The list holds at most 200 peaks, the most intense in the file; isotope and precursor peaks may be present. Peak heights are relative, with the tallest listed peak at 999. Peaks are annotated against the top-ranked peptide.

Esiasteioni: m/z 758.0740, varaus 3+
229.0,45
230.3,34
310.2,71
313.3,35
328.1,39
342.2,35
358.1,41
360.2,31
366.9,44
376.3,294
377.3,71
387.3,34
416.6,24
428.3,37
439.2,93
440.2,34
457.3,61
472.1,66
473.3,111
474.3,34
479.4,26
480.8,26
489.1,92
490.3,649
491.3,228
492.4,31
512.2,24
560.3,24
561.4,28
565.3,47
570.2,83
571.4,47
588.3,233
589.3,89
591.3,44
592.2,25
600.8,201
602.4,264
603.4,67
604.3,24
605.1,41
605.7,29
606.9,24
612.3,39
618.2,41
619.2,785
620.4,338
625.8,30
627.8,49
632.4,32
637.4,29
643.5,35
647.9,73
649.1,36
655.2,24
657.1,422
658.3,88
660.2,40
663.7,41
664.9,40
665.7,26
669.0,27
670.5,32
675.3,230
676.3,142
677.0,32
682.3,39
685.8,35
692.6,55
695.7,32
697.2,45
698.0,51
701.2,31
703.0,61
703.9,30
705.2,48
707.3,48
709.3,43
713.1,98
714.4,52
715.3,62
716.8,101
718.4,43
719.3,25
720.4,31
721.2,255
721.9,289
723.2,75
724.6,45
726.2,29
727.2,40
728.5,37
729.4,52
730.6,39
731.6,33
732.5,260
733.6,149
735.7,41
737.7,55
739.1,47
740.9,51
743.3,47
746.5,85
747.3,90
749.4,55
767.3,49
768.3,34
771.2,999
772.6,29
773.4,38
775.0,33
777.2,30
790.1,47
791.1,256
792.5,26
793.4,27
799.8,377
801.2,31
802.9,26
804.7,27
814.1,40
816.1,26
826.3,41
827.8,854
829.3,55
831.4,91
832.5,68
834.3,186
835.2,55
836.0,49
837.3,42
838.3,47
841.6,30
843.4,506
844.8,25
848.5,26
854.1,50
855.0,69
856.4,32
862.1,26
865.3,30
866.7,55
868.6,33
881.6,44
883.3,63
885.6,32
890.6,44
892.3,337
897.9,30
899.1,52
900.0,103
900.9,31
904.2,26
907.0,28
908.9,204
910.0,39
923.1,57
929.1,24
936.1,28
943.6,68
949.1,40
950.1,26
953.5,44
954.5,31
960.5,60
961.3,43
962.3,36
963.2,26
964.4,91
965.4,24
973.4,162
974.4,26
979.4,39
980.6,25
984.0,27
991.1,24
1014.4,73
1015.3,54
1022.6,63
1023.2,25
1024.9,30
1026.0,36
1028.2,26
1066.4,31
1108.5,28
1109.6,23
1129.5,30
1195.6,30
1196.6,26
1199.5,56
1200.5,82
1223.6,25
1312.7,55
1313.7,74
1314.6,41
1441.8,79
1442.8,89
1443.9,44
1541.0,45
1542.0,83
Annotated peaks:
376.3 → y1 +K[+229.1629]
490.3 → y2 +N
619.2 → y3 +E
732.5 → y4 +L
831.4 → y5 +V
799.8 → y12++
843.4 → y13++ +S
908.9 → y14++ +M
973.4 → y15++ +E
328.1 → b3 +EVV
588.3 → b5 +EM
675.3 → b6 +S
1199.5 → b11
1312.7 → b12 +I
657.1 → b12++
1441.8 → b13 +E
721.2 → b13++
771.2 → b14++ +V
827.8 → b15++ +L
892.3 → b16++ +E
473.3 → y2-NH3
602.4 → y3-NH3
439.2 → b4-H2O
570.2 → b5-H2O
900.0 → y14-NH3++ or y14-H2O++
377.3 → y1 isotope
440.2 → b4-H2O isotope
474.3 → y2-NH3 isotope
491.3 → y2 isotope
589.3 → b5 isotope
603.4 → y3-NH3 isotope
733.6 → y4 isotope
Putative peptide: EVVEMSPLENAIEVLENK[+229.1629] (90%)
PTMs: a TMT 6/10/11-plex tag on K18
Monoisotopic mass: 2271.1871 Da
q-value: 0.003
Measured neutral mass: 2271.200 Da
Order taken from the database: E1-V3, P7-A11

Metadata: Sample species: Homo sapiens. Experimental condition: material: cells (streptavidin-enriched proximity-labeled proteins); genotype: doxycycline-inducible AT1R-APEX overexpression; extract: biotin-streptavidin enrichment; method: TMT multiplexed labeling, Orbitrap. Enzyme used for proteolysis: trypsin. Acquired with CID fragmentation. The fragment scans are low resolution (about ±0.5 m/z).